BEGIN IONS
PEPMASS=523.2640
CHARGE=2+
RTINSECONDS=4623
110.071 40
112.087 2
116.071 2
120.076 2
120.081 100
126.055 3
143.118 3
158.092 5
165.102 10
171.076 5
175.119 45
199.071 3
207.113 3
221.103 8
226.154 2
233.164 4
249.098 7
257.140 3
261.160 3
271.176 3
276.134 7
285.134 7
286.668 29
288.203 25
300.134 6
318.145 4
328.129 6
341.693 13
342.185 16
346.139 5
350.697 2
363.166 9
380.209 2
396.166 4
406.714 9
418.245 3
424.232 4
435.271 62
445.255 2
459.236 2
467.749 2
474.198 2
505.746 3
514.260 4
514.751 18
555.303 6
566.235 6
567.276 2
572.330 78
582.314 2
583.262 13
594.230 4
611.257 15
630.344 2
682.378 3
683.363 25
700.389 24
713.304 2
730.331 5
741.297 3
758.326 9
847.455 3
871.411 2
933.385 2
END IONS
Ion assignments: 110.071 is immonium H | 112.087 is immonium R-NH3 | 120.081 is immonium F | 158.092 is y(1)-NH3 | 171.076 is a(2) | 175.119 is y(1) | 199.071 is b(2) | 233.164 is FL-CO internal | 257.140 is HF-CO internal | 261.160 is FL internal | 271.176 is y(2)-NH3 | 276.134 is FQ internal | 285.134 is HF internal | 286.668 is y(4)²⁺ | 288.203 is y(2) | 318.145 is a(3) | 328.129 is b(3)-H2O | 342.185 is y(5)-NH3²⁺ | 346.139 is b(3) | 350.697 is y(5)²⁺ | 363.166 is SFQ internal | 418.245 is y(3)-NH3 | 424.232 is y(6)²⁺ | 435.271 is y(3) | 459.236 is y(7)-NH3²⁺ | 467.749 is y(7)²⁺ | 474.198 is b(4) | 514.260 is precursor-H2O²⁺ | 514.751 is precursor-NH3²⁺ | 555.303 is y(4)-NH3 | 572.330 is y(4) | 583.262 is a(5) | 594.230 is b(5)-NH3 | 611.257 is b(5) | 683.363 is y(5)-NH3 | 700.389 is y(5) | 730.331 is a(6) | 741.297 is b(6)-NH3 | 758.326 is b(6) | 847.455 is y(6) | 871.411 is b(7)
Candidate peptides:
1. (pyro)-QSFQHFLR - 0.99
Calculated mass: 1044.5141 Da; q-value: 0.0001; Protein match: Regulator of G-protein signaling 9 (RGS9, O46469); Position in protein: 311-318; Organism: Bos taurus; Order not fixed by the main ion series: none

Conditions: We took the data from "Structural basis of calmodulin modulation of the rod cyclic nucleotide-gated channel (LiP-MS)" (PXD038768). Organism: Bos taurus. Experimental condition: material: rod outer segment membranes. Digest: trypsin. Fragmentation: HCD; instrument: Orbitrap Exploris 480.